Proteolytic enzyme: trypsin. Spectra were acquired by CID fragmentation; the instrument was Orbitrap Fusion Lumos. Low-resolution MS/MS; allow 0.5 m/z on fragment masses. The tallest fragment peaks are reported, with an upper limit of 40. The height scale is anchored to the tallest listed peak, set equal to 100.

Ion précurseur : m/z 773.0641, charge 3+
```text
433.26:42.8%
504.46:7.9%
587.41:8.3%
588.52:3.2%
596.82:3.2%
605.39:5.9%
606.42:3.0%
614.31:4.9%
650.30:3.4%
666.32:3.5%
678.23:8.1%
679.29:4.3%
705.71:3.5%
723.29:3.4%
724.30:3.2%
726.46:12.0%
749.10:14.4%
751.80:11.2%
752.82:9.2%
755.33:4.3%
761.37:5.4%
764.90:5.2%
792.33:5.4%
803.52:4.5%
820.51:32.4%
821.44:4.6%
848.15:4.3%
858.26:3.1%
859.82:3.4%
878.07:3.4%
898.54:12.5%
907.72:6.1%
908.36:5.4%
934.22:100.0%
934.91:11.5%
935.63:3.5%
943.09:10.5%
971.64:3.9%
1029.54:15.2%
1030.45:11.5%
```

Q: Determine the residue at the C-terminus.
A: Residue: lysine (K).

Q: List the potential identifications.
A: [TMT6plex]-DLEPESEPQLESETAGK[TMT6plex] (confidence 99%)

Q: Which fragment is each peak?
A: 433.26 [y2+], 504.46 [y3+], 587.41 [b3+ or y4-H2O+], 605.39 [y4+], 606.42 [y4+ isotope], 666.32 [b4-H2O+], 749.10 [b11++], 803.52 [y6-H2O+], 898.54 [b14-H2O++], 934.22 [b15-H2O++], 943.09 [b15++], 971.64 [b16++], 1029.54 [b7+], 1030.45 [b7+ isotope]

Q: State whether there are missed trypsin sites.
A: None.

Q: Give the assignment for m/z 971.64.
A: m/z 971.64 represents b16++, namely the first 16 residues (DLEPESEPQLESETAG), charge 2+.

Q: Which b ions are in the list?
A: b7, b11, b15 and b16.

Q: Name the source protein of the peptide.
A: Epidermal growth factor receptor kinase substrate 8-like protein 1 (EPS8L1, Q8TE68), residues 465 to 481.